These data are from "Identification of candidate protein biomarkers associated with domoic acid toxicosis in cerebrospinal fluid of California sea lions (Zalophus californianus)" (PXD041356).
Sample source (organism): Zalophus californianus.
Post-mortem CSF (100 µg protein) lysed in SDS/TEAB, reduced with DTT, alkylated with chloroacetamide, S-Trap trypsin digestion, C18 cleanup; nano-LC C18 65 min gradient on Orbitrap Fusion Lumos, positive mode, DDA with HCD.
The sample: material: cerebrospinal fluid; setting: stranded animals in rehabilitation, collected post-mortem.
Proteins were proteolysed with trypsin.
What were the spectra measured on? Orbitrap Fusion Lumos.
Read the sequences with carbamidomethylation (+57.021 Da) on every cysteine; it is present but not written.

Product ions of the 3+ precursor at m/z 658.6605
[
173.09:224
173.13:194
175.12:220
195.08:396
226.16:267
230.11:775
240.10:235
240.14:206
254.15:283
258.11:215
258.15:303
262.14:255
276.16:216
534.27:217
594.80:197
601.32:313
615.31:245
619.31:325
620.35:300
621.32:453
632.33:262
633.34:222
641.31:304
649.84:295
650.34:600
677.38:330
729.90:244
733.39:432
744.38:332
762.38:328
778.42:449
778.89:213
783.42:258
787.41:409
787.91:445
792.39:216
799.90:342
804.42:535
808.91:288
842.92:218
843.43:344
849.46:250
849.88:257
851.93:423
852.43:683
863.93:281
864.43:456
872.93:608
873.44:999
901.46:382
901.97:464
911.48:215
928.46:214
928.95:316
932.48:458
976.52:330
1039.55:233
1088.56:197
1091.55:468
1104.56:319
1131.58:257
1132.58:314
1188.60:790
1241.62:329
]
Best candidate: TQEQFVHNETKNELEK
Est. probability: 0.90
Other contenders: nothing close
Mods: none | Molecular formula: C84H132N24O31 | Precursor error: +5.4 ppm | Matched intensity: 28% | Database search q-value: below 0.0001 | Species: Zalophus californianus | Observed mass: 1972.960 Da | Order not shown by the fragments: T1-Q2, E3-Q4, F5-V6, N8-K11, N12-L14, E15-K16
Peaks accounted for: 230.11 (b_2), 258.15 (y_2-H2O), 276.16 (y_2), 621.32 (y_10++), 632.33 (y_5), 744.38 (y_12++), 799.90 (y_13-NH3++), 863.93 (y_14-H2O++), 864.43 (y_14-NH3++), 872.93 (y_14++), 873.44 (y_14++ isotope), 928.46 (y_15-NH3++), 928.95 (y_15-NH3++ isotope), 1104.56 (y_9), 1241.62 (y_10)
Apparently also in the isolation window: KPDTIEVQQMK (2+), giving 226.16 (b_2), 534.27 (y_4), 762.38 (y_6), 976.52 (y_8), 1039.55 (b_9), 1091.55 (y_9), 1188.60 (y_10)